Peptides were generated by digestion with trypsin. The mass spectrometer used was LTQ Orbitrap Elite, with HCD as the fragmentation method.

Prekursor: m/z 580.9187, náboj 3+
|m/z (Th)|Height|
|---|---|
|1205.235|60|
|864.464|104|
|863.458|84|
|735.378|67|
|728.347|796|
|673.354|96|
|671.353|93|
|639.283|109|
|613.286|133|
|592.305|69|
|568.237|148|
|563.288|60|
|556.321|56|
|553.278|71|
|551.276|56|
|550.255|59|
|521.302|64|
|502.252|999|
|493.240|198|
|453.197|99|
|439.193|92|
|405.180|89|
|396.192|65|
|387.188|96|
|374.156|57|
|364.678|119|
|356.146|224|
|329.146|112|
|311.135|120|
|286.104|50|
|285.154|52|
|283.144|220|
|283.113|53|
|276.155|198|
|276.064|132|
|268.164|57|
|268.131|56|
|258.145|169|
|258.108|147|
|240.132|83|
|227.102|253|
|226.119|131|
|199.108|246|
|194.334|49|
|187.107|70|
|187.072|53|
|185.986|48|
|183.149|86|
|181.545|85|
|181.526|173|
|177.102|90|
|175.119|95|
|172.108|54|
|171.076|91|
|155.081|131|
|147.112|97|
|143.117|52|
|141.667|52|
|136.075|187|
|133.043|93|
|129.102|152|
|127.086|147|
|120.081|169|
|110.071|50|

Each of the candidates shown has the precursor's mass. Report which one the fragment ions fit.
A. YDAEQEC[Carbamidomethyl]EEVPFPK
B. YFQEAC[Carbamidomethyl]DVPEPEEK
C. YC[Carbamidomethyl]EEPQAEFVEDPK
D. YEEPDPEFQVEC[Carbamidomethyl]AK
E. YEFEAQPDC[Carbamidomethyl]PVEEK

Which one? B, YFQEAC[Carbamidomethyl]DVPEPEEK. Matching the b and y ions to the spectrum gives 1 for A, 9 for B, 1 for C, 1 for D and 2 for E.

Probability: 99%
Peaks accounted for:
ion	m/z
imm(F)	120.081
y1-H2O+	129.102
imm(C(cam))	133.043
imm(Y)	136.075
y1+	147.112
int(PE-CO)	199.108
int(PE)	227.102
int(QE)	258.108
y2-H2O+	258.145
int(C[Carbamidomethyl]D)	276.064
y2+	276.155
a2+	283.144
b2+	311.135
int(QEA)	329.146
int(EPE)	356.146
y6++	364.678
y3-H2O+	387.188
b3+	439.193
int(PEPE)	453.197
y4+	502.252
b4+	568.237
y5-H2O+	613.286
b5+	639.283
y6+	728.347